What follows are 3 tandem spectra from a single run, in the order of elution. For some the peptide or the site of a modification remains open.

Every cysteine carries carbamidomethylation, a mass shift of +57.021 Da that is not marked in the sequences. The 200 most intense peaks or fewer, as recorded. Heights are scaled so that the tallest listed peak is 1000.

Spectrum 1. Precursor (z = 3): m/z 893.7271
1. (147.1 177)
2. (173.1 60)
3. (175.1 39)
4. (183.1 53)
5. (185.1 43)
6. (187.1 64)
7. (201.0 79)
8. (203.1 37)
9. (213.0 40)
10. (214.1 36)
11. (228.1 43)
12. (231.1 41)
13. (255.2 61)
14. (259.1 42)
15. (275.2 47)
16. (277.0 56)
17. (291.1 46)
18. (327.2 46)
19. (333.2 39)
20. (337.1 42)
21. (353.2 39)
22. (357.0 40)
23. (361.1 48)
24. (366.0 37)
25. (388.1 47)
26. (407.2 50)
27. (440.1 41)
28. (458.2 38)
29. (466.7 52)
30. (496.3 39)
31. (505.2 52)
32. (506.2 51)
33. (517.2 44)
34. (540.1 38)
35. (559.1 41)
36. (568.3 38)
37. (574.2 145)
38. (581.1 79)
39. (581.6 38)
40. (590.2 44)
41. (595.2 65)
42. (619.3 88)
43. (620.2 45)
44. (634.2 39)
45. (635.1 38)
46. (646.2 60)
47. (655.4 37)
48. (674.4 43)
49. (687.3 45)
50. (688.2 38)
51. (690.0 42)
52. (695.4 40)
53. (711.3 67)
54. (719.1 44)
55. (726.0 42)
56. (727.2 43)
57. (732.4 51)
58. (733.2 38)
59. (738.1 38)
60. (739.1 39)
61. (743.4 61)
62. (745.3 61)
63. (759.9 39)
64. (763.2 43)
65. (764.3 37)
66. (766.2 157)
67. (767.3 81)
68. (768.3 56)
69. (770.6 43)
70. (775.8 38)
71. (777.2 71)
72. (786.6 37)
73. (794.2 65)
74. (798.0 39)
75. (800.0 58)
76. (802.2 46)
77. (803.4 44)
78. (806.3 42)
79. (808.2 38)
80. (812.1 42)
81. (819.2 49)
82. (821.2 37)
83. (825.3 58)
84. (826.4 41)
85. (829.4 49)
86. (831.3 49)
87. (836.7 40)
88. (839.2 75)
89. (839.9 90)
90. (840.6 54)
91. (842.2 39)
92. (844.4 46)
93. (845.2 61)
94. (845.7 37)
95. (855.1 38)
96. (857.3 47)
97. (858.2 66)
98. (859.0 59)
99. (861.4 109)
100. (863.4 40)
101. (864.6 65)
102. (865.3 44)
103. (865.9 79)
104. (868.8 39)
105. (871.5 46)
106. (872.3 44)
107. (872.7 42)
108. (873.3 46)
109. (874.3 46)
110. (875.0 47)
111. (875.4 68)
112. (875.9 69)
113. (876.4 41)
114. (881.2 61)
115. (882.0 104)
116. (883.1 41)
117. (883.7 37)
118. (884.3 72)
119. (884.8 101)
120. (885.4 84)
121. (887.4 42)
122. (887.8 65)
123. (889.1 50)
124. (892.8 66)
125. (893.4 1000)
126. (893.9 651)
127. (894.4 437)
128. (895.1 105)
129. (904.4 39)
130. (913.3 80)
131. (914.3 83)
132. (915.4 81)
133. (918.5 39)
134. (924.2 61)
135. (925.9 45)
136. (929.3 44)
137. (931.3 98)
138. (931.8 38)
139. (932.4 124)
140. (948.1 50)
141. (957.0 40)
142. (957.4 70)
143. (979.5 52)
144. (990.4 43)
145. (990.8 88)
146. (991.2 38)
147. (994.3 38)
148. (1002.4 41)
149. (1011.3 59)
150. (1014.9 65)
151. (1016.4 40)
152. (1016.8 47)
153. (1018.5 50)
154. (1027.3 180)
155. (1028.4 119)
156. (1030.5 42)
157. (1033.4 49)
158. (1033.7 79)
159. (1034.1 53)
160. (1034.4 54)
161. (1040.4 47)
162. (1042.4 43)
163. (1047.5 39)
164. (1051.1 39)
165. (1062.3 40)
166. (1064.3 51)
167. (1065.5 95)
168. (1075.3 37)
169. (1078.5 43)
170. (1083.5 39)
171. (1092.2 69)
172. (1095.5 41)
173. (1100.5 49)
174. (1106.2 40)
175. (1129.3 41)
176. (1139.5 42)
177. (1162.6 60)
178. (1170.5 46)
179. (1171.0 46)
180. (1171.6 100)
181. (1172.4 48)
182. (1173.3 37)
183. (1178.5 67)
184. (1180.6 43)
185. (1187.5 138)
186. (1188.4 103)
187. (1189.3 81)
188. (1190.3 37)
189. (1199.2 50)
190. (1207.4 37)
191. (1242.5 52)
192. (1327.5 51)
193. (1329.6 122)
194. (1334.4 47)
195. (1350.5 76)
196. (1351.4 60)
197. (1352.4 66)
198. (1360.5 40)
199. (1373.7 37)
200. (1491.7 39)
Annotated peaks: 175.1: y1+ +R; 505.2: y4+ +NSE; 619.3: y5+ +N; 766.2: y6+ +F; 913.3: y7+ +F; 1027.3: y8+ +N; 1187.5: y9+ +C; 1350.5: y10+ +Y; 800.0: y12++ +TM(ox); 994.3: y15++ +LEF; 337.1: b3+ +QAH; 802.2: b8+; 931.3: b9+ +E; 1078.5: b10+ +F; 590.2: b11++ +T; 745.3: b13++ +M(ox)Y; 825.3: b14++ +C; 620.2: y5+ isotope; 767.3: y6+ isotope; 1028.4: y8+ isotope; 1188.4: y9+ isotope; 1351.4: y10+ isotope
Candidate: QAHPPTGLEFTM(ox)YCNFFNNSER picked at isotope +3
Match confidence: 95%
Organism: Mus musculus

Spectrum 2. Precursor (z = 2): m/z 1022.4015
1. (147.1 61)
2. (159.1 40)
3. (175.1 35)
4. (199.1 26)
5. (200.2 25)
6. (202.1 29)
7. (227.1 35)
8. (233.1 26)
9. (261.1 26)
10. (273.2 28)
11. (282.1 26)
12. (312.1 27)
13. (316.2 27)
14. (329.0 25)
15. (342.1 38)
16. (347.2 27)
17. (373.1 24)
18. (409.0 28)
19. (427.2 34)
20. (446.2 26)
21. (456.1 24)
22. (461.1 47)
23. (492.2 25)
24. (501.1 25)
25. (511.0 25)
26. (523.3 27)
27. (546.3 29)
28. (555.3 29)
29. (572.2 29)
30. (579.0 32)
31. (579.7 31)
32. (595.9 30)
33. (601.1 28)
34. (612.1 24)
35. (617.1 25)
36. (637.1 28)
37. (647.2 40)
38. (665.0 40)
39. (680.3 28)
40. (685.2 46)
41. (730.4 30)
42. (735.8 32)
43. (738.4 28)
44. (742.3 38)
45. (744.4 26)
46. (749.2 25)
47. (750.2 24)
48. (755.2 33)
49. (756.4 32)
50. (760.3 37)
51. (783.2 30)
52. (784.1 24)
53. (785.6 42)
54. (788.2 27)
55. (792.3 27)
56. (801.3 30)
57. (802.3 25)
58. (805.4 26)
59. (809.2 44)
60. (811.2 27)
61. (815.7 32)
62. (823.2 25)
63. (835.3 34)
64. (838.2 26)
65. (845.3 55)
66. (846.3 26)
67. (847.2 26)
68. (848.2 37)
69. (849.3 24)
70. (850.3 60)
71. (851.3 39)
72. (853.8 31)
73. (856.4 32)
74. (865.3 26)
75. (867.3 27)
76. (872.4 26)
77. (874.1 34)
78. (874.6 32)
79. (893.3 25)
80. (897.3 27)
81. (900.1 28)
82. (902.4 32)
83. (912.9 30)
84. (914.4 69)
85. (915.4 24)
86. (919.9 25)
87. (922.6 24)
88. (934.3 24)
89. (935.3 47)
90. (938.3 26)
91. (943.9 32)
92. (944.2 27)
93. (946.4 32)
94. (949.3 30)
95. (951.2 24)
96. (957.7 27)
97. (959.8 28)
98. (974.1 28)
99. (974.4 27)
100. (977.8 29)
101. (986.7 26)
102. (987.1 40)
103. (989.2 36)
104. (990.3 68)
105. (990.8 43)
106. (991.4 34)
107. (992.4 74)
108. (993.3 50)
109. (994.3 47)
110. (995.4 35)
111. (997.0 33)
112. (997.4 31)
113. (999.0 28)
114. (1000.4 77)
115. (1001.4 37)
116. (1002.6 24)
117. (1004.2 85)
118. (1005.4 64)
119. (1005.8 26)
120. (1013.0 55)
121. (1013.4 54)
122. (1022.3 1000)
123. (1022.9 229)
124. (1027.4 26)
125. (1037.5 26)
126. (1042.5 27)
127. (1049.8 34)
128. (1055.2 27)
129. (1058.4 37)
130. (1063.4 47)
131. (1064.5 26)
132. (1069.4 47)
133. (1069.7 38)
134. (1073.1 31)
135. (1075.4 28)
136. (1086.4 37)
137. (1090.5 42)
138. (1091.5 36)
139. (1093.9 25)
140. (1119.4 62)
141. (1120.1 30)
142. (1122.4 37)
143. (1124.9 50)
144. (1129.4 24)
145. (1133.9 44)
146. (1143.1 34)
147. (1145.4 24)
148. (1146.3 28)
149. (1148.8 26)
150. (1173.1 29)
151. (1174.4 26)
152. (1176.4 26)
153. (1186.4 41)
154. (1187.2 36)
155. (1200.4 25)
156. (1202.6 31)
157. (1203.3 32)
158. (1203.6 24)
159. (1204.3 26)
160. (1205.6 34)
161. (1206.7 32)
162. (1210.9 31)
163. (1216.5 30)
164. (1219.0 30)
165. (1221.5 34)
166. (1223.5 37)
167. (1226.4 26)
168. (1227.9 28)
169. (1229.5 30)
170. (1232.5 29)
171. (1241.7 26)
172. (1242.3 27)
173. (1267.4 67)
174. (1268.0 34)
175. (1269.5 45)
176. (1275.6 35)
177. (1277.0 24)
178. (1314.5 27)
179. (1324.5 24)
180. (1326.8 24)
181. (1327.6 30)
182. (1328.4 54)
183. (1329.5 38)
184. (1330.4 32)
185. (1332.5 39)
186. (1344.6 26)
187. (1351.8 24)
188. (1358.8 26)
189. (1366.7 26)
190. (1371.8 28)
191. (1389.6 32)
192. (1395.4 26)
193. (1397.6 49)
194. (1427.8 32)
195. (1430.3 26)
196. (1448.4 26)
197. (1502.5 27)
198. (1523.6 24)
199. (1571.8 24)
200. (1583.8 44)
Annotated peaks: 175.1: y1+ +R; 685.2: y5+; 845.3: y6+ +C; 992.4: y7+ +F; 1063.4: y8+ +A; 1267.4: y10+ +GM(ox); 647.2: b5+; 919.9: y15-H2O++; 501.1: b4-NH3+; 1013.0: precursor-H2O++; 846.3: y6+ isotope; 993.3: y7+ isotope; 1064.5: y8+ isotope
Candidate: WDTDEEGM(ox)AFCFEYAR picked at isotope +1
Match confidence: 70%

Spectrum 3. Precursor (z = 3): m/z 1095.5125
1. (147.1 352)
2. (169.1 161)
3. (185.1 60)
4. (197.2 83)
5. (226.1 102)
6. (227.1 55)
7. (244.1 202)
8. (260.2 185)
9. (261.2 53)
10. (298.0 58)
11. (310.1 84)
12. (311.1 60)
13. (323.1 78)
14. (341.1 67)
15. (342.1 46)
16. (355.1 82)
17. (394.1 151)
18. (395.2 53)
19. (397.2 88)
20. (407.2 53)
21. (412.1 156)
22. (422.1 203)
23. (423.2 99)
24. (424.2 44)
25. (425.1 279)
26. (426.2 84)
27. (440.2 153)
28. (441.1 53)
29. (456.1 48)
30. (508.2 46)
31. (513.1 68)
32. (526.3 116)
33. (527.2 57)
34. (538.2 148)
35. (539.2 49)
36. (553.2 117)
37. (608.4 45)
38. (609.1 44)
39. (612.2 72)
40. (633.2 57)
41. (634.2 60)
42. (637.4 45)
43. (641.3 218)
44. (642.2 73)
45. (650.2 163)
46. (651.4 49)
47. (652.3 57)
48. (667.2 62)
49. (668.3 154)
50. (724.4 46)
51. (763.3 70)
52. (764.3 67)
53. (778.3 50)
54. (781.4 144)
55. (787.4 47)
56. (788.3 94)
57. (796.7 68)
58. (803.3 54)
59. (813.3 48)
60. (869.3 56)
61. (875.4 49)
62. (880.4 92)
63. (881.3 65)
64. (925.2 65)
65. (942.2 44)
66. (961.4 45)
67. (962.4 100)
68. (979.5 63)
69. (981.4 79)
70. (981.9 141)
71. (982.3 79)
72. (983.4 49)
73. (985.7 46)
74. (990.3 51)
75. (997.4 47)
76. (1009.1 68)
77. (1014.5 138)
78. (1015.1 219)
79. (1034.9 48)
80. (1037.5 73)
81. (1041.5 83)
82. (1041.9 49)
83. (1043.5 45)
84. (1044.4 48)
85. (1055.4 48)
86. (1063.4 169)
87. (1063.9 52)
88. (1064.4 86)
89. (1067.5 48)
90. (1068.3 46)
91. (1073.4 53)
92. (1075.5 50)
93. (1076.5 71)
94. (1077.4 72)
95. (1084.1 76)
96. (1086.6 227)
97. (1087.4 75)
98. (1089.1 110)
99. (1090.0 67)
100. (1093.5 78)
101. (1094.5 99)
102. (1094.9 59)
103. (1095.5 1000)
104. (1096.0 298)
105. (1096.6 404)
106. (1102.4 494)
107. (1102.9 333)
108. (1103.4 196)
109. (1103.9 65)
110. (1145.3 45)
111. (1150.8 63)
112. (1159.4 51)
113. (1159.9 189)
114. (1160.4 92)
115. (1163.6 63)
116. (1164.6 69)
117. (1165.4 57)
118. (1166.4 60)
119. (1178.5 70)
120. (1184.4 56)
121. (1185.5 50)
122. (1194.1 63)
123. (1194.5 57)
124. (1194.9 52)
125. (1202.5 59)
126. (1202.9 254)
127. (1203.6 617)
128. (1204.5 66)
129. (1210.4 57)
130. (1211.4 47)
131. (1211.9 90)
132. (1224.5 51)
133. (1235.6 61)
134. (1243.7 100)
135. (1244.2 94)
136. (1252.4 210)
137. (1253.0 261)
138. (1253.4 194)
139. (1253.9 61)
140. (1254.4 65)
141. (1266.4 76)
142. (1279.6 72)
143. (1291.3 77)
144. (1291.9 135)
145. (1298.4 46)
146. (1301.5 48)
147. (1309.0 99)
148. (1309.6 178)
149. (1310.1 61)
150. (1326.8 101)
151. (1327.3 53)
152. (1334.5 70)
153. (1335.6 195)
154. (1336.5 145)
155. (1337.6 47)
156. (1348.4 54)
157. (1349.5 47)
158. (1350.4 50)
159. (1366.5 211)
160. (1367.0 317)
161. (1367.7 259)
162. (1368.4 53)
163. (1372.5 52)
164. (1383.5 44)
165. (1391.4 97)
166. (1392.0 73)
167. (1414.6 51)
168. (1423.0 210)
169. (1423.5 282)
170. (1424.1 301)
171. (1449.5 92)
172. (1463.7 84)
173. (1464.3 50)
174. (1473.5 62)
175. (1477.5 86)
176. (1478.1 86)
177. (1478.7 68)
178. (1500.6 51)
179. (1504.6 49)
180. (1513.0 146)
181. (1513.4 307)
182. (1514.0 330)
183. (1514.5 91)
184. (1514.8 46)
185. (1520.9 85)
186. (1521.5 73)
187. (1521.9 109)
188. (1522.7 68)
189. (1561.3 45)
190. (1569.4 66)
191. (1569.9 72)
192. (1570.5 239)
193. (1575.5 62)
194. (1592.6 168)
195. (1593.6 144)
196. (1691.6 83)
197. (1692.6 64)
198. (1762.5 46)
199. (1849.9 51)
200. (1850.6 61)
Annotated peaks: 147.1: y1+ +K; 260.2: y2+ +L; 397.2: y3+ +H; 526.3: y4+ +E; 641.3: y5+ +N(deam); 788.3: y6+ +F; 875.4: y7+ +S; 962.4: y8+ +S; 1076.5: y9+ +N; 1163.6: y10+ +S; 1335.6: y12+ +GD; 1463.7: y13+ +Q; 1592.6: y14+ +E; 1691.6: y15+ +V; 1849.9: y17+ +SA; 1102.4: y20++ +PEQ; 1159.9: y21++ +N; 1202.9: y22++ +S; 1253.0: y23++ +V; 1309.0: y24++ +I; 1367.0: y25++ +D; 1423.5: y26++ +L; 1521.5: y28++ +PV; 244.1: b2+ +EN; 341.1: b3+ +P; 440.2: b4+ +V; 553.2: b5+ +L; 668.3: b6+ +D; 781.4: b7+ +I; 880.4: b8+ +V; 1178.5: b11+ +SNP; 1513.4: b28++; 508.2: y4-H2O+; 226.1: b2-H2O+; 323.1: b3-H2O+; 422.1: b4-H2O+; 441.1: b4+ isotope; 642.2: y5+ isotope; 881.3: b8+ isotope; 1336.5: y12+ isotope; 1593.6: y14+ isotope; 1692.6: y15+ isotope
Candidate: ENPVLDIVSNPEQSAVEQGDSNSSFN(deam)EHLK
Match confidence: 98%
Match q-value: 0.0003

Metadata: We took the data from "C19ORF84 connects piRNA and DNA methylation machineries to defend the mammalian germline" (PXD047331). Origin (species): Mus musculus. The digesting enzyme was trypsin. Instrument = Orbitrap Fusion Lumos; fragmentation = HCD. Fragments were measured at unit resolution, so match them within 0.5 m/z.